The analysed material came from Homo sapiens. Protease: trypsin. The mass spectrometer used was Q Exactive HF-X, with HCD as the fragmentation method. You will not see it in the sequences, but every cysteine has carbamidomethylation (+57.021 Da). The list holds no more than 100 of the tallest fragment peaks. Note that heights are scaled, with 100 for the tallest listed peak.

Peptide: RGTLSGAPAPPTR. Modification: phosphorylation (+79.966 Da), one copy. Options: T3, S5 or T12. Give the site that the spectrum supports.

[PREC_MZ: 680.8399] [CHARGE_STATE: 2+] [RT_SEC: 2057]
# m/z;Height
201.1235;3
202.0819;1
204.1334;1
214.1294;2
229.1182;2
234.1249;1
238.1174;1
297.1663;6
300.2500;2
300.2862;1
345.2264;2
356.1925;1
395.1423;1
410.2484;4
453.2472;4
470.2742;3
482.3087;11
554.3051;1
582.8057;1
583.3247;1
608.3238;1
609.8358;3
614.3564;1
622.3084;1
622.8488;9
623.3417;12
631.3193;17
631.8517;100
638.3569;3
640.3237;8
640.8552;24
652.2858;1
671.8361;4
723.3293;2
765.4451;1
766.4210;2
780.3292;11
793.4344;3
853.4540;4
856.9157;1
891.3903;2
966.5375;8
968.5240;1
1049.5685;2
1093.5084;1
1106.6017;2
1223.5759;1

It is T3, and not S5, that fits b3 at 395.1423, y9 at 853.4540 and y10 at 966.5375. Modification at T3 explains y4 at 470.2742, y9 at 853.4540 and y10 at 966.5375; modification at T12 does not. It is on T3, making the peptide RGT[Phospho]LSGAPAPPTR.

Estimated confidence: 99%
Matched peaks: internal-LS at 201.1235 | b2 at 214.1294 | b3-98 at 297.1663 | y3-17 at 356.1925 | b3 at 395.1423 | b4-98 at 410.2484 | y4-17 at 453.2472 | y4 at 470.2742 | b6-98 at 554.3051 | prec-98^2+ at 631.8517 | y6 at 638.3569 | b6 at 652.2858 | prec-18^2+ at 671.8361 | b7 at 723.3293 | y8 at 766.4210 | b9-98 at 793.4344 | y9 at 853.4540 | y10 at 966.5375 | y11-98 at 1049.5685 | y12-98 at 1106.6017